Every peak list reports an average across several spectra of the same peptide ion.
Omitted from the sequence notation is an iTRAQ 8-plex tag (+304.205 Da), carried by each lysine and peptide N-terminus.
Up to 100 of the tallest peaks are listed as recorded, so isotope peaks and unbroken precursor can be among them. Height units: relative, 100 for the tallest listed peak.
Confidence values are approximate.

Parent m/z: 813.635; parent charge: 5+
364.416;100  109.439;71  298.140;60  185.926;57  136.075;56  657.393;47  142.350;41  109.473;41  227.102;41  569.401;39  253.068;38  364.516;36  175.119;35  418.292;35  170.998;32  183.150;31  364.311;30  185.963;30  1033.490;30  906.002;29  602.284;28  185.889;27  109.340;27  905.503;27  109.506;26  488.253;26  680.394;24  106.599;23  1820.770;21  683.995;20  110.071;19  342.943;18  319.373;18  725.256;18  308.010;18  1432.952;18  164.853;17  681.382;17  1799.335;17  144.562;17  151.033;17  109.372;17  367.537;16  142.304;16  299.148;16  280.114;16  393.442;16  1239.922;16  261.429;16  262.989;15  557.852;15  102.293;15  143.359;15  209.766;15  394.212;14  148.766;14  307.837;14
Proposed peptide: IFN[+0.9840]GSGKPIDNGPPILPEAYLDISGSSINPSER
Probability: 90%
Alternative assignments: none found
PTMs: deamidation on N3
Formula: C167[13C]14H287N45[15N]2O58
Monoisotopic mass: 4063.1363 Da
Explained intensity: 21%
Order taken from the database: F2-N3, G4-K7, P8-G12, P13-I23, S24-I28, P30-E32
Ions assigned: 175.12 (y1), 488.25 (y4), 602.28 (y5), 1033.49 (y10), 418.29 (b1), 680.39 (b3), 657.39 (b7 2+), 905.50 (b12 2+), 136.08 (Imm-Y), 906.00 (b12 2+ iso1)

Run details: Source organism: Arabidopsis thaliana. Precursor fragmentation: HCD.